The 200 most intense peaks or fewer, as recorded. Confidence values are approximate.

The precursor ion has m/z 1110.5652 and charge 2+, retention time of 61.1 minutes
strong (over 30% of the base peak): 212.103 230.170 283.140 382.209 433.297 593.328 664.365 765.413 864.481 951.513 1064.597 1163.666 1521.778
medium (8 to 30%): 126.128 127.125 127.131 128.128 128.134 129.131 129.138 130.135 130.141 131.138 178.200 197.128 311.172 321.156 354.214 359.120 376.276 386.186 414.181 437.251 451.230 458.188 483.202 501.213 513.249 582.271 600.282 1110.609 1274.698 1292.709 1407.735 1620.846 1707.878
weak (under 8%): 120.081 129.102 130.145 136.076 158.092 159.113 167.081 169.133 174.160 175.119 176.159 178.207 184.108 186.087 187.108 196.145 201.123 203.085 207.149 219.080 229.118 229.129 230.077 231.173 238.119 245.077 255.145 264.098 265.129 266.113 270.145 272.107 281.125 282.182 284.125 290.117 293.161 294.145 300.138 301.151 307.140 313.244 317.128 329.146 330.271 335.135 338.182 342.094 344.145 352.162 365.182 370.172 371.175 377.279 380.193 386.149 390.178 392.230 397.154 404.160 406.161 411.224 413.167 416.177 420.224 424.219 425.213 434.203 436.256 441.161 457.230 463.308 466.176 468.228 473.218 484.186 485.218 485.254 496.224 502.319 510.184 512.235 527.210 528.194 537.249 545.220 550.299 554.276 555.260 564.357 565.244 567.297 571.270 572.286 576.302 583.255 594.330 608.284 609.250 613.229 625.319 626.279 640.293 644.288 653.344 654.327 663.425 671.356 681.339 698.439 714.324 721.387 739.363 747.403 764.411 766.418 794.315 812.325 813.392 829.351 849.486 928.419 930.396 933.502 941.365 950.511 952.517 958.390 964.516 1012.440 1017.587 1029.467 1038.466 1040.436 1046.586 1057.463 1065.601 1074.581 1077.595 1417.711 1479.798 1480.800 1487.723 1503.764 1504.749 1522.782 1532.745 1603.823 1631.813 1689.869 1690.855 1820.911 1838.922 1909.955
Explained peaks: 376.276 y1 +K[TMT6plex], 433.297 y2 +G, 593.328 y3 +C[Carbamidomethyl], 664.365 y4 +A, 765.413 y5 +T, 864.481 y6 +V, 951.513 y7 +S, 1064.597 y8 +L, 1163.666 y9 +V, 1292.709 y10 +E, 1407.735 y11 +D, 1521.778 y12 +N, 1620.846 y13 +V, 1707.878 y14 +S, 1838.922 y15 +M, 1909.955 y16 +A, 197.128 b2 +VP, 311.172 b3 +N, 382.209 b4 +A, 513.249 b5 +M, 600.282 b6 +S, 813.392 b8 +VN, 928.419 b9 +D, 1057.463 b10 +E, 576.302 y3-17, 747.403 y5-18, 933.502 y7-18, 1046.586 y8-18, 1274.698 y10-18, 1503.764 y12-18, 1504.749 y12-17, 1603.823 y13-17, 1689.869 y14-18, 1820.911 y15-18, 293.161 b3-18, 294.145 b3-17, 365.182 b4-17, 496.224 b5-17, 582.271 b6-18, 583.255 b6-17, 681.339 b7-18, 1040.436 b10-17, 169.133 a2, 354.214 a4, 485.254 a5, 572.286 a6, 1029.467 a10, 158.092 int(NA-28), 159.113 int(SV-28), 184.108 int(PN-28), 186.087 int(NA), 187.108 int(SV), 201.123 int(LS), 203.085 int(AM), 212.103 int(PN), 219.080 int(MS), 229.118 int(EV), 230.077 int(ND), 245.077 int(DE), 272.107 int(AMS-18), 283.140 int(PNA), 290.117 int(AMS), 301.151 int(SVN), 317.128 int(NAM), 329.146 int(VND), 344.145 int(DEV), 359.120 int(NDE), 404.160 int(NAMS), 414.181 int(PNAM), 416.177 int(SVND), 457.230 int(DEVL), 458.188 int(VNDE), 501.213 int(PNAMS), 230.170 whole tag, 126.128 reporter ion, 127.125 reporter ion, 127.131 reporter ion, 128.128 reporter ion, 128.134 reporter ion, 129.131 reporter ion, 129.138 reporter ion, 130.135 reporter ion, 130.141 reporter ion, 130.145 reporter ion, 131.138 reporter ion, 231.173 whole tag+i, 377.279 y1+i, 594.330 y3+i, 766.418 y5+i, 952.517 y7+i, 1065.601 y8+i, 1522.782 y12+i
Sequence: VPNAMSVNDEVLSVTAC[Carbamidomethyl]GK[TMT6plex] 0.99
PTMs: carbamidomethylation on C17 and a TMT 6/10/11-plex tag on K19; Mass error: +1.3 ppm; Backbone bonds with an ion: 17 of 18; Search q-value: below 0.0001; Protein match: Murinoglobulin-1 (Mug1, P28665); Protein positions: 235-253; Taxon: Mus musculus

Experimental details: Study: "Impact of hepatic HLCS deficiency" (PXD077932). The sample was obtained from Mus musculus. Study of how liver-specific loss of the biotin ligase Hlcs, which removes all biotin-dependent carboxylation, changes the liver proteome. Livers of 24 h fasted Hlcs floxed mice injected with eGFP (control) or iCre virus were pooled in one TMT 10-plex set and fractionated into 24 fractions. Sample conditions: run type: fraction series; material: liver; genotype: Hlcs floxed; time: 24 h fasted; tmt mix: eGFP-injected control and iCre-injected Hlcs liver knockout; fraction: 16. Enzyme used for proteolysis: trypsin. The peptide ions were fragmented by HCD; the mass spectrometer was Orbitrap Fusion Lumos.